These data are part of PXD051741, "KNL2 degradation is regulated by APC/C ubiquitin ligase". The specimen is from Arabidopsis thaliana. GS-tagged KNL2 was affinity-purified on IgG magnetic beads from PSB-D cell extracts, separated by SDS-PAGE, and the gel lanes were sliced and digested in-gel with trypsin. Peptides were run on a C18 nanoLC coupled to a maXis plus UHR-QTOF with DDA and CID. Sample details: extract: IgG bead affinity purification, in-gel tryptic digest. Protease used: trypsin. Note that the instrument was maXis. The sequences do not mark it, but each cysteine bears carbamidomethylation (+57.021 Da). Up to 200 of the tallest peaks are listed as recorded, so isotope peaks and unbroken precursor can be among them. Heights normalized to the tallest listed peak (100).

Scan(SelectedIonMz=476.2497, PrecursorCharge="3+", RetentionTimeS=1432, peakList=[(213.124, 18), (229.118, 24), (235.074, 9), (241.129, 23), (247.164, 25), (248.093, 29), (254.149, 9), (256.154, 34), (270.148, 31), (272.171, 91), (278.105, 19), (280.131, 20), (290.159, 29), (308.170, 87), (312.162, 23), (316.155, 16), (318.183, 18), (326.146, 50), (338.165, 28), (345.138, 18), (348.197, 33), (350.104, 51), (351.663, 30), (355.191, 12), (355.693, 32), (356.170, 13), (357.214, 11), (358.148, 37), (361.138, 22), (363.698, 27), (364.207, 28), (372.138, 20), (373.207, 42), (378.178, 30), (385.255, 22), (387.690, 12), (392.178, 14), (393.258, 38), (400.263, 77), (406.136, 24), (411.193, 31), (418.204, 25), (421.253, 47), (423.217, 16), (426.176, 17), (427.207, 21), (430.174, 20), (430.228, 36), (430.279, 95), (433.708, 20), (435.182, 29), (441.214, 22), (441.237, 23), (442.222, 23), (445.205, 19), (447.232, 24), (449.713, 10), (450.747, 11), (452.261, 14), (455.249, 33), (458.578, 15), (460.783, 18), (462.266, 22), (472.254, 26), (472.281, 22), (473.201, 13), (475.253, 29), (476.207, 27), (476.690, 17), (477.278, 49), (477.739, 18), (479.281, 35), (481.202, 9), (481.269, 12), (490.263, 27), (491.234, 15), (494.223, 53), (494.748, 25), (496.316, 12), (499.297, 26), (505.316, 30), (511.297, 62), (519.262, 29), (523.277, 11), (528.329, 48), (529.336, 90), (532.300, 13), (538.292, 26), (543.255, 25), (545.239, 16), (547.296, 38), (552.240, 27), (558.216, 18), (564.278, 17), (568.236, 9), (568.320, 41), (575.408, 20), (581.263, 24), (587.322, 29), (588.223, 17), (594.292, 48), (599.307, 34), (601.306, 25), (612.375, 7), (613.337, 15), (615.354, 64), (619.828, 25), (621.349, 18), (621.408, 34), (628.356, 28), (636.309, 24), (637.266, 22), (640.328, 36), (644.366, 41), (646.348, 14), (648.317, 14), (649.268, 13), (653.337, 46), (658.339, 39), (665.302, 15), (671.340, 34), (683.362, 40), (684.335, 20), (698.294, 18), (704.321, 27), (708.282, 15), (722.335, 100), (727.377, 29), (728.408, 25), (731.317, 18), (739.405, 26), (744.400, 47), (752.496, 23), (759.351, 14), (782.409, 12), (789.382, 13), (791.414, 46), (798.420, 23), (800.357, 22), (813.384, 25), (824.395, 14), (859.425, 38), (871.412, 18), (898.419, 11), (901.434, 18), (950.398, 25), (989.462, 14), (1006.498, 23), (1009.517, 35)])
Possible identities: {"HGLLFDESQKPR": "99%"}
Molecular formula: C63H99N19O19
Monoisotopic mass: 1425.7365 Da
Bond coverage: 8 of 11
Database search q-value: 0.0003
What each peak is: 272.171: y2, 400.263: y3, 528.329: y4, 615.354: y5, 744.400: y6, 859.425: y7, 1006.498: y8, 308.170: b3, 421.253: b4, 568.320: b5, 683.362: b6, 511.297: y4-NH3, 256.154: y4-NH3++, 727.377: y6-NH3, 363.698: y6-H2O++, 989.462: y8-NH3, 494.748: y8-H2O++, 290.159: b3-H2O, 441.214: b8-H2O++, 393.258: a4, 345.138: int. ESQ